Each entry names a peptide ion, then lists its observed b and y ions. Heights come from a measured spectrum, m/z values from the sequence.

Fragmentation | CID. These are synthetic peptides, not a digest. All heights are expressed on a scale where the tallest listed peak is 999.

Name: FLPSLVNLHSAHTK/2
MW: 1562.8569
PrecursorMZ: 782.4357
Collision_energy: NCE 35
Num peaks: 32
248.1605 18 y2
261.1598 17 b2
358.2125 7 b3
385.2194 26 y3
397.2194 24 y7 2+
445.2445 12 b4
454.2408 11 y8 2+
456.2565 31 y4
511.2951 21 b9 2+
543.2885 108 y5
558.3286 34 b5
560.3171 26 y10 2+
590.3297 16 b11 2+
603.8331 22 y11 2+
652.3595 999 y12 2+
657.3970 53 b6
680.3475 137 y6
709.3830 85 b13 2+
771.4399 13 b7
793.4315 39 y7
884.5240 26 b8
907.4744 161 y8
1006.5428 144 y9
1021.5829 69 b9
1108.6150 43 b10
1119.6270 29 y10
1179.6521 30 b11
1206.6589 23 y11
1303.7117 106 y12
1316.7109 32 b12
1416.7958 2 y13
1417.7587 11 b13

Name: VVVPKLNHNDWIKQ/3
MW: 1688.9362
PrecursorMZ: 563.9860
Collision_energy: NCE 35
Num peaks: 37
199.1441 212 b2
262.1837 4 b5 2+
275.1714 42 y2
298.2125 89 b3
318.7258 1 b6 2+
345.1845 7 y5 2+
388.2554 19 y3
395.2653 5 b4
402.2060 15 y6 2+
444.2767 19 b8 2+
470.7354 22 y7 2+
501.2982 29 b9 2+
523.3602 4 b5
527.7569 9 y8 2+
574.3348 60 y4
584.2989 17 y9 2+
636.4443 7 b6
648.3464 34 y10 2+
651.8513 50 b11 2+
689.3617 97 y5
696.8727 999 y11 2+
708.3933 170 b12 2+
746.4070 819 y12 2+
750.4872 10 b7
772.4408 385 b13 2+
795.9412 204 y13 2+
803.4046 70 y6
887.5461 9 b8
940.4636 5 y7
1001.5891 2 b9
1054.5065 7 y8
1116.6160 4 b10
1167.5906 11 y9
1295.6855 1 y10
1302.6953 4 b11
1392.7383 1 y11
1415.7794 4 b12

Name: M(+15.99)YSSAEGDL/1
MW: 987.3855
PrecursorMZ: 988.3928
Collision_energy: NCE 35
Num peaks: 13
304.1503 7 y3
311.1060 71 b2
398.1380 112 b3
433.1929 66 y4
485.1701 43 b4
504.2300 72 y5
556.2072 137 b5
591.2620 143 y6
678.2941 311 y7
685.2498 357 b6
742.2712 115 b7
841.3574 16 y8
857.2982 999 b8

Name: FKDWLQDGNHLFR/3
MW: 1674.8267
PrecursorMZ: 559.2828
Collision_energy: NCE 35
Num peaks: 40
175.1190 13 y1
196.1024 1 b3 2+
218.1394 1 y3 2+
276.1707 89 b2
286.6688 27 y4 2+
289.1421 1 b4 2+
322.1874 57 y2
343.6903 11 y5 2+
345.6841 2 b5 2+
372.2010 173 y6 2+
391.1976 48 b3
409.7134 3 b6 2+
429.7145 30 y7 2+
435.2714 66 y3
467.2269 7 b7 2+
493.7438 25 y8 2+
495.7376 3 b8 2+
550.2858 195 y9 2+
552.7591 7 b9 2+
572.3303 33 y4
577.2769 17 b4
621.2885 38 b10 2+
643.3254 223 y10 2+
677.8306 14 b11 2+
686.3733 13 y5
690.3610 26 b5
700.8389 999 y11 2+
743.3947 47 y6
751.3647 15 b12 2+
764.8864 51 y12 2+
818.4196 10 b6
858.4217 50 y7
933.4465 69 b7
986.4802 37 y8
990.4680 2 b8
1099.5643 12 y9
1104.5109 6 b9
1241.5698 1 b10
1285.6437 1 y10
1400.6705 1 y11

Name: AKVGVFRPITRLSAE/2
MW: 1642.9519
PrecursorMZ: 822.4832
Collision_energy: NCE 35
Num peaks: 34
299.2078 30 b3
306.1296 3 y3
356.2292 14 b4
395.2269 4 y7 2+
419.2137 5 y4
428.2636 6 b8 2+
443.7533 9 y8 2+
455.2976 34 b5
521.8038 8 y9 2+
535.3295 3 b10 2+
575.3148 35 y5
595.3380 34 y10 2+
602.3661 34 b6
613.3800 190 b11 2+
644.8723 17 y11 2+
669.9221 40 b12 2+
673.3830 62 y12 2+
676.3624 50 y6
713.4380 93 b13 2+
722.9172 108 y13 2+
748.9567 302 b14 2+
758.4672 999 b7
789.4465 22 y7
855.5200 18 b8
886.4993 460 y8
968.6040 47 b9
1042.6003 16 y9
1069.6517 20 b10
1189.6688 14 y10
1225.7528 3 b11
1288.7372 4 y11
1338.8368 1 b12
1345.7587 9 y12
1444.8270 6 y13

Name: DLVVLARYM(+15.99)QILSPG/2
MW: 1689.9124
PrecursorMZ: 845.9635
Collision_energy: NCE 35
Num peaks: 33
260.1241 72 y3
328.1867 8 b3
373.2082 10 y4
384.2423 1 b7 2+
427.2551 8 b4
465.7740 1 b8 2+
486.2922 13 y5
539.2917 5 b9 2+
540.3392 13 b5
576.2975 1 y10 2+
603.3210 68 b10 2+
611.3763 15 b6
614.3508 18 y6
659.8630 186 b11 2+
682.3738 3 y12 2+
716.4050 253 b12 2+
759.9211 999 b13 2+
761.3862 34 y7
767.4774 30 b7
788.4500 6 y14 2+
808.4474 16 b14 2+
924.4495 11 y8
930.5407 22 b8
1077.5762 52 b9
1080.5507 14 y9
1151.5878 9 y10
1205.6348 57 b10
1264.6719 5 y11
1318.7188 102 b11
1363.7402 2 y12
1431.8029 329 b12
1462.8086 1 y13
1518.8348 478 b13

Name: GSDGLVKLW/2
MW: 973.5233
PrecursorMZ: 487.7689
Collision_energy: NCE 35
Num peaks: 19
145.0608 17 b2
205.0972 354 y1
260.0877 42 b3
273.1759 1 y4 2+
317.1092 47 b4
318.1812 257 y2
329.1819 2 b7 2+
329.7180 10 y5 2+
358.2287 5 y6 2+
415.7422 72 y7 2+
430.1932 422 b5
446.2762 441 y3
529.2617 266 b6
545.3446 999 y4
657.3566 136 b7
658.4286 153 y5
715.4501 167 y6
770.4407 626 b8
830.4771 113 y7

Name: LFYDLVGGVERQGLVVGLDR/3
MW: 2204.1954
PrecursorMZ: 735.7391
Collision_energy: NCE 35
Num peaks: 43
261.1598 68 b2
280.1635 3 y5 2+
290.1459 17 y2
329.6978 7 y6 2+
386.2398 7 y7 2+
403.2299 86 y3
424.2231 20 b3
460.2514 430 y4
478.7798 19 y9 2+
539.2500 53 b4
556.8304 78 y10 2+
559.3198 491 y5
621.3517 156 y11 2+
625.3324 105 b11 2+
652.3341 138 b5
658.3882 446 y6
670.8859 80 y12 2+
689.3617 73 b12 2+
699.3966 278 y13 2+
717.8724 186 b13 2+
727.9073 779 y14 2+
751.4025 164 b6
771.4723 69 y7
774.4145 529 b14 2+
777.4415 439 y15 2+
808.4240 58 b7
823.9487 611 b15 2+
828.4938 110 y8
833.9836 84 y16 2+
865.4454 26 b8
873.4828 438 b16 2+
891.4971 232 y17 2+
956.5524 70 y9
958.5356 57 b18 2+
964.5139 117 b9
973.0287 999 y18 2+
1016.0491 19 b19 2+
1046.5629 78 y19 2+
1093.5564 29 b10
1112.6534 9 y10
1249.6576 14 b11
1434.7375 15 b13
1547.8217 11 b14

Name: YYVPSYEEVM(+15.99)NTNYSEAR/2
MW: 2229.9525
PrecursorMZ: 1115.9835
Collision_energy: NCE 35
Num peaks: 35
327.1339 77 b2
375.1987 75 y3
426.2024 81 b3
462.2307 352 y4
523.2551 13 b4
551.2351 3 y9 2+
600.7693 40 y10 2+
610.2871 34 b5
625.2940 228 y5
665.2906 22 y11 2+
729.8119 30 y12 2+
739.3369 458 y6
773.3505 136 b6
811.3436 117 y13 2+
840.3846 358 y7
854.8596 56 y14 2+
954.4276 672 y8
1031.4357 231 b8
1034.4519 29 y17 2+
1101.4629 830 y9
1130.5040 132 b9
1200.5314 546 y10
1277.5394 186 b10
1329.5740 610 y11
1391.5824 97 b11
1458.6166 605 y12
1492.6301 132 b12
1606.6730 79 b13
1621.6799 176 y13
1708.7119 119 y14
1769.7363 156 b14
1805.7646 999 y15
1856.7683 44 b15
1904.8331 31 y16
1985.8109 65 b16

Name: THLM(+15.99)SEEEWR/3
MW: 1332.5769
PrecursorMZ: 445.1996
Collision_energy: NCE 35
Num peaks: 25
175.1190 86 y1
181.1028 13 y2 2+
239.1139 26 b2
250.1203 54 b4 2+
293.6363 49 b5 2+
310.1454 137 y4 2+
352.1979 35 b3
358.1576 562 b6 2+
361.1983 312 y2
374.6667 374 y5 2+
418.1827 158 y6 2+
422.6789 460 b7 2+
487.2002 215 b8 2+
490.2408 531 y3
499.2333 271 b4
548.2424 40 y8 2+
580.2399 35 b9 2+
586.2654 96 b5
616.7719 23 y9 2+
619.2834 999 y4
715.3079 118 b6
748.3260 16 y5
835.3581 19 y6
844.3505 32 b7
973.3931 3 b8

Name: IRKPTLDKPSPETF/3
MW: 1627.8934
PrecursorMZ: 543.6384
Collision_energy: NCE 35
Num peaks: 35
166.0863 70 y1
199.6473 1 b3 2+
248.1737 3 b4 2+
267.1339 166 y2
270.1924 13 b2
298.6976 3 b5 2+
355.2396 27 b6 2+
396.1765 7 y3
398.2874 25 b3
403.2082 2 y7 2+
412.7531 66 b7 2+
476.8005 205 b8 2+
493.2293 49 y4
495.3402 23 b4
517.2637 23 y9 2+
567.7875 2 y10 2+
568.8430 100 b10 2+
580.2613 7 y5
596.3879 8 b5
616.3139 5 y11 2+
617.3693 17 b11 2+
677.3141 29 y6
680.3614 10 y12 2+
681.8906 999 b12 2+
709.4719 21 b6
732.4145 718 b13 2+
758.4119 2 y13 2+
805.4091 21 y7
824.4988 50 b7
920.4360 30 y8
952.5938 6 b8
1033.5200 7 y9
1049.6466 2 b9
1134.5677 1 y10
1136.6786 1 b10

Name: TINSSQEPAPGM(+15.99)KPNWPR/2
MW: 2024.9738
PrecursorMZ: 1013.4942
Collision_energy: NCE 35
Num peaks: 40
329.1819 10 b3
416.2140 6 b4
458.2510 40 y3
503.2460 11 b5
549.7793 12 y9 2+
572.2939 14 y4
585.2979 18 y10 2+
631.3046 29 b6
633.8242 49 y11 2+
669.3467 539 y5
679.3245 21 b13 2+
698.3455 46 y12 2+
760.3472 143 b7
762.3748 31 y13 2+
797.4417 159 y6
805.8908 74 y14 2+
849.4069 172 y15 2+
857.4000 27 b8
877.9120 18 b16 2+
906.4283 361 y16 2+
926.4384 17 b17 2+
928.4371 195 b9
944.4771 33 y7
962.9703 34 y17 2+
1001.4985 21 y8
1082.5112 16 b11
1098.5513 584 y9
1169.5884 43 y10
1229.5466 42 b12
1266.6412 999 y11
1357.6416 46 b13
1395.6838 118 y12
1454.6945 3 b14
1523.7423 22 y13
1568.7373 22 b15
1610.7744 21 y14
1697.8064 9 y15
1754.8167 44 b16
1811.8494 2 y16
1851.8694 21 b17

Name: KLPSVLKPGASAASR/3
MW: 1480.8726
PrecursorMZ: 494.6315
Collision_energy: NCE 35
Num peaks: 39
167.0977 2 y3 2+
175.1190 4 y1
202.6162 1 y4 2+
242.1863 95 b2
246.1323 1 y5 2+
262.1510 2 y2
263.1734 1 b5 2+
310.1616 1 y7 2+
333.1881 7 y3
339.2391 1 b3
358.6879 117 y8 2+
383.7629 2 b7 2+
404.2252 10 y4
422.7354 23 y9 2+
426.2711 2 b4
432.2893 6 b8 2+
479.2774 32 y10 2+
491.2572 1 y5
525.3395 42 b5
528.8116 29 y11 2+
539.8346 3 b11 2+
562.2944 10 y6
572.3276 76 y12 2+
575.3531 2 b12 2+
619.3158 19 y7
620.8541 999 y13 2+
638.4236 26 b6
654.3877 4 b14 2+
677.3961 327 y14 2+
716.3686 170 y8
766.5186 31 b7
844.4636 16 y9
863.5713 1 b8
920.5928 1 b9
957.5476 6 y10
991.6299 1 b10
1056.6160 1 y11
1078.6619 1 b11
1143.6481 1 y12

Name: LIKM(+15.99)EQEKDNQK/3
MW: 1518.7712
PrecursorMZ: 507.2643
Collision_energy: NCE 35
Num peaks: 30
147.1128 2 y1
195.1108 4 y3 2+
227.1754 46 b2
275.1714 1 y2
316.6718 7 y5 2+
355.2704 13 b3
380.2071 3 b6 2+
381.1931 1 y6 2+
389.2143 93 y3
444.7284 3 b7 2+
445.2223 34 y7 2+
502.3058 4 b4
504.2412 2 y4
566.2894 77 b9 2+
583.2614 110 y9 2+
623.3108 18 b10 2+
631.3484 37 b5
632.3362 49 y5
647.3088 999 y10 2+
687.3401 68 b11 2+
703.8508 121 y11 2+
759.4069 6 b6
761.3788 14 y6
888.4495 9 b7
889.4374 4 y7
1016.5445 1 b8
1018.4800 4 y8
1131.5714 2 b9
1165.5154 2 y9
1245.6144 1 b10